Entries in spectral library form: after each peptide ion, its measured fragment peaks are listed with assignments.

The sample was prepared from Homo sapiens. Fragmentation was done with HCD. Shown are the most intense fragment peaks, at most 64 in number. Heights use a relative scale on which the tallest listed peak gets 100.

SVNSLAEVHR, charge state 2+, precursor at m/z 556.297
[110.072, 5] = immonium H
[129.103, 7]
[136.076, 3]
[155.286, 3]
[156.435, 3]
[159.113, 86] = a2
[164.921, 4]
[166.050, 6]
[170.509, 3]
[172.307, 3]
[175.120, 35] = y1
[183.077, 10]
[184.072, 5] = int(NS-18)
[187.108, 25] = b2
[198.804, 4]
[200.104, 26]
[201.124, 6] = int(SL)
[202.083, 6] = int(NS)
[222.846, 3]
[226.730, 4]
[227.102, 5]
[284.040, 4]
[312.179, 9] = y2
[314.171, 5] = int(LAE)
[315.168, 7] = int(NSL)
[370.175, 5] = b4-18
[411.245, 27] = y3
[440.237, 7]
[454.242, 7] = y8-18^2+
[474.801, 10]
[540.290, 30] = y4
[553.171, 5]
[573.422, 5]
[591.508, 5]
[611.326, 100] = y5
[724.412, 35] = y6
[747.392, 7]
[751.387, 5]
[811.448, 38] = y7
[907.460, 6]
[908.462, 10] = y8-17
[909.455, 20]
[910.451, 43]
[925.486, 47] = y8
[1154.193, 6]
Confidence: 99%

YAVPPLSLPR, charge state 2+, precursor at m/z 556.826
[104.053, 1]
[110.071, 4]
[120.081, 14]
[126.055, 5]
[129.102, 6]
[130.086, 2]
[136.076, 43] = immonium Y
[145.097, 4]
[147.113, 4]
[158.092, 1] = y1-17
[167.118, 2]
[169.133, 5] = int(VP-28)
[173.092, 2]
[173.129, 1]
[175.119, 5] = y1
[177.102, 2]
[183.149, 14] = int(PL-28)
[185.092, 1]
[197.129, 2] = int(VP)
[199.180, 2]
[207.113, 55] = a2
[211.144, 7] = int(PL)
[212.139, 2]
[219.149, 3]
[235.108, 73] = b2
[255.145, 10] = y2-17
[260.197, 2]
[272.172, 9] = y2
[280.166, 2] = int(PLS-18)
[289.155, 2]
[298.177, 3] = int(PLS)
[304.166, 2]
[308.197, 4] = int(PPL)
[316.166, 1] = b3-18
[332.161, 2]
[334.176, 2] = b3
[341.715, 1] = y6^2+
[352.200, 1]
[365.255, 1]
[377.218, 3]
[383.265, 1]
[385.256, 4] = y3
[390.244, 3] = y7^2+
[393.250, 2]
[395.229, 5] = int(PPLS)
[411.262, 2] = int(PLSL)
[472.289, 27] = y4
[480.318, 5]
[490.303, 4]
[508.314, 7] = int(PPLSL)
[585.372, 22] = y5
[622.391, 2]
[623.378, 2]
[664.413, 1] = y6-18
[665.395, 1] = y6-17
[682.425, 76] = y6
[719.444, 2]
[752.384, 1]
[761.468, 4] = y7-18
[762.451, 8] = y7-17
[779.478, 100] = y7
[867.410, 2]
[878.547, 7] = y8
[949.583, 4] = y9
Confidence: 99%

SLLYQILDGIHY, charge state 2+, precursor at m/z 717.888
[101.071, 15] = immonium Q
[110.072, 29] = immonium H
[120.081, 27]
[128.107, 3]
[129.066, 3]
[129.102, 4]
[136.076, 29] = immonium Y
[155.127, 3]
[173.129, 100] = a2
[185.128, 3]
[197.129, 2]
[201.123, 82] = b2
[214.154, 4] = int(QI-28)
[242.150, 2] = int(QI)
[249.160, 17] = int(LY-28)
[258.108, 6]
[269.185, 4]
[277.119, 4]
[277.155, 7] = int(LY)
[292.129, 20] = int(YQ)
[296.197, 3] = b3-18
[301.128, 6] = y2-18
[308.172, 3] = int(GIH)
[314.208, 37] = b3
[319.140, 54] = y2
[329.182, 2]
[341.216, 2]
[403.232, 3]
[405.212, 9] = int(LYQ)
[423.202, 2] = int(DGIH)
[477.271, 2] = b4
[489.246, 21] = y4
[508.288, 3]
[511.296, 2]
[536.283, 3]
[604.268, 18] = y5
[633.323, 2]
[640.364, 3]
[643.347, 2]
[684.345, 3]
[760.407, 2]
[781.432, 3]
[790.431, 2]
[798.422, 9]
[821.380, 9]
[830.440, 36] = y7
[885.446, 6]
[911.500, 10]
[937.484, 3]
[940.483, 11] = y8-18
[941.477, 18] = y8-17
[950.426, 7]
[951.421, 7]
[958.498, 22] = y8
[967.512, 3]
[981.703, 2]
[998.525, 8]
[1082.572, 3]
[1093.498, 6]
[1097.484, 10]
[1121.562, 35] = y9
[1234.637, 10] = y10
[1253.582, 7]
[1262.870, 2]
Confidence: 99%